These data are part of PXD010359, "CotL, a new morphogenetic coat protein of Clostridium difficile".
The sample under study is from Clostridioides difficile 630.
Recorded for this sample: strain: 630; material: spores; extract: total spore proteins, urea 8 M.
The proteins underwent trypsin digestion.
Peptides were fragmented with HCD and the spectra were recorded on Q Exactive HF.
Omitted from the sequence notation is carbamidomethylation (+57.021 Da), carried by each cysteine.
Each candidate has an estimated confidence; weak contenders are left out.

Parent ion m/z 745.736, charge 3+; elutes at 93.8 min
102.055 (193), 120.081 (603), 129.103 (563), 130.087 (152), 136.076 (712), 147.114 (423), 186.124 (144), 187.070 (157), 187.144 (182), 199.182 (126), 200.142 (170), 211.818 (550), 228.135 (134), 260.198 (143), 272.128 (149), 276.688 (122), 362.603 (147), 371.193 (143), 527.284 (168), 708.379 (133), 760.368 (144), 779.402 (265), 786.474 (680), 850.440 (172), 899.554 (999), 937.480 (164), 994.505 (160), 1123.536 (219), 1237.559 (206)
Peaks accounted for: 147.114 [y1 +K] | 260.198 [y2 +L] | 187.144 [y3²⁺ +I] | 786.474 [y7] | 899.554 [y8 +L] | 708.379 [b7] | 779.402 [b8 +A] | 850.440 [b9 +A] | 937.480 [b10 +S] | 994.505 [b11 +G] | 1123.536 [b12 +E] | 1237.559 [b13 +N] | 129.103 [y1-H2O] | 130.087 [y1-NH3] | 187.070 [int GE] | 200.142 [int IN-CO] | 228.135 [int IN] | 102.055 [immonium E]
Peptide matches:
1. VTIHAGEAASGENVLDAINILK: 99%
Mods: none
Formula: C97H163N27O33
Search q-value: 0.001
Protein match: Adenosine deaminase (add, Q186V5)
Protein positions: 193-214
Organism: Clostridioides difficile
Precursor neutral mass: 2234.186 Da
Order not shown by the fragments: V1-E7, D16-N19